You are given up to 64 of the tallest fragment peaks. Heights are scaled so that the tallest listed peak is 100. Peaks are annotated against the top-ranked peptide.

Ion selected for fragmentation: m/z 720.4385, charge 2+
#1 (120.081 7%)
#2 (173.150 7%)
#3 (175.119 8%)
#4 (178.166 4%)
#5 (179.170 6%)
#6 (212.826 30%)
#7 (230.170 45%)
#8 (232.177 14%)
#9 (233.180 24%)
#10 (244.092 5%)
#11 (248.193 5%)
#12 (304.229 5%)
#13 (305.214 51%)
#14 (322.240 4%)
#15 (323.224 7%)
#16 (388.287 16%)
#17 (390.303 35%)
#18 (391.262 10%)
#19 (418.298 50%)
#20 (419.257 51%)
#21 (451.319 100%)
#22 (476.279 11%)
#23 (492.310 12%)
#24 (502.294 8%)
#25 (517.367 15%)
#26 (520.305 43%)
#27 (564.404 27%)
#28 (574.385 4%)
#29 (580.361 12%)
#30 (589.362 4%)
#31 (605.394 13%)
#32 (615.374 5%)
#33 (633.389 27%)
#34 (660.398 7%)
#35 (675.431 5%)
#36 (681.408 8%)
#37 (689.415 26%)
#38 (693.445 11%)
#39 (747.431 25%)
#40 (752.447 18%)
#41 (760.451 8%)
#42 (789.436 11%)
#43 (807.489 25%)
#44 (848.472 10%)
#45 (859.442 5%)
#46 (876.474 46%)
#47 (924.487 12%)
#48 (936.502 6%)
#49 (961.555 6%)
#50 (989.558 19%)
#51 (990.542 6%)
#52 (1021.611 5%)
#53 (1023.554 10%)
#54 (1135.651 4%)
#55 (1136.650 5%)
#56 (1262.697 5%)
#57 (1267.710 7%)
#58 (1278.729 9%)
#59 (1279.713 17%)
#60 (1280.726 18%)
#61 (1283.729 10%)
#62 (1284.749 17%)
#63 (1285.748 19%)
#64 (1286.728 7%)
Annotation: 451.32: y1 | 305.21: cleaved tag | 419.26: b1 | 876.47: b5 | 520.31: b2 | 564.40: y2 | 633.39: b3 | 747.43: b4 | 807.49: y4 | 989.56: b6 | 605.39: a3 | 492.31: a2 | 693.45: y3 | 391.26: a1 | 502.29: b2-H2O | 1021.61: y6 | 675.43: y3-H2O | 859.44: b5-NH3 | 244.09: int(NE) | 615.37: b3-H2O
Possible peptides:
  [TMTpro]-NTINEIK[TMTpro]	very strong
Molecular formula: C51[13C]14H112N12[15N]4O19
Precursor error: -1.1 ppm
Matched intensity: 47%
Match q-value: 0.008
Protein: Lysophosphatidylcholine acyltransferase 2 (Lpcat2, P0C1Q3)
Protein positions: 197-203
Taxon: Rattus norvegicus
Precursor neutral mass: 1438.862 Da
Order not shown by the fragments: none

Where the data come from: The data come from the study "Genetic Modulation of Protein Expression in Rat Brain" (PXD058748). Organism of origin: Rattus norvegicus. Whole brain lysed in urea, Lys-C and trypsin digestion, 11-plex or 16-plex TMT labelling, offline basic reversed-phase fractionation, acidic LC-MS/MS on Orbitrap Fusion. Experimental condition: material: whole brain. Proteins were subjected to digestion with trypsin. MS/MS on Orbitrap Fusion, fragmentation by HCD.